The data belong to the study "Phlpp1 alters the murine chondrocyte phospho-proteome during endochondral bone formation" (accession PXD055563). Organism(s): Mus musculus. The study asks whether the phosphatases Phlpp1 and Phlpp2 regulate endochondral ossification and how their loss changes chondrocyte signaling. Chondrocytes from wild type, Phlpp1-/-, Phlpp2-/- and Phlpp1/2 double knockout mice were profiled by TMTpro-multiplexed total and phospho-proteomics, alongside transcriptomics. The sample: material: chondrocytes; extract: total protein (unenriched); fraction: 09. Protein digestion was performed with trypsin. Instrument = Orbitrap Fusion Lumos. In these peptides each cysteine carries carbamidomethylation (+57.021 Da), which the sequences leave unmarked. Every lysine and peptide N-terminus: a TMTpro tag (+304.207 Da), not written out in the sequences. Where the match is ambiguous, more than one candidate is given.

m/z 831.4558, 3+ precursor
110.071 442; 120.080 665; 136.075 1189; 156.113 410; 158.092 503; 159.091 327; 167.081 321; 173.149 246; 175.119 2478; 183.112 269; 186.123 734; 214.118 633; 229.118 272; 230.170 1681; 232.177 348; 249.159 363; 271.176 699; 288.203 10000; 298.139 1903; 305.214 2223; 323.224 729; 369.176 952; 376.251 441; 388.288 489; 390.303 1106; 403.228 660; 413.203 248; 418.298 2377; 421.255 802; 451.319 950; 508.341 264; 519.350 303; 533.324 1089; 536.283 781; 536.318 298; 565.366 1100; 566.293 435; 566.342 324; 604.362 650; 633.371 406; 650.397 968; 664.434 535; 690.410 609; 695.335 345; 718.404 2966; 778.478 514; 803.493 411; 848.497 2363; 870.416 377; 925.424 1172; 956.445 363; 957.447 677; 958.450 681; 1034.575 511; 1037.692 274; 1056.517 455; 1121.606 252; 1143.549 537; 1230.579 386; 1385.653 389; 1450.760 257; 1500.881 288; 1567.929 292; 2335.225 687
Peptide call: IFVGGIKEDTEEYN(deam)LR, secure, 99%
Modified residues: deamidation on N14
Calculated mass: 2491.3456 Da
Precursor mass error: +0.0 ppm
Intensity explained: 48%
Bond coverage: 10 of 15
Residues the ladder does not order: I6-D9, T10-E11
Assignments:
175.12 y1
288.20 y2
403.23 y3
566.29 y4
695.34 y5
925.42 y7
418.30 b1
565.37 b2
664.43 b3
778.48 b5
1567.93 b9
158.09 y1-NH3
271.18 y2-NH3
390.30 a1
214.12 internal VGG
229.12 internal N(deam)L
120.08 Imm-F
136.08 Imm-Y
305.21 tag ion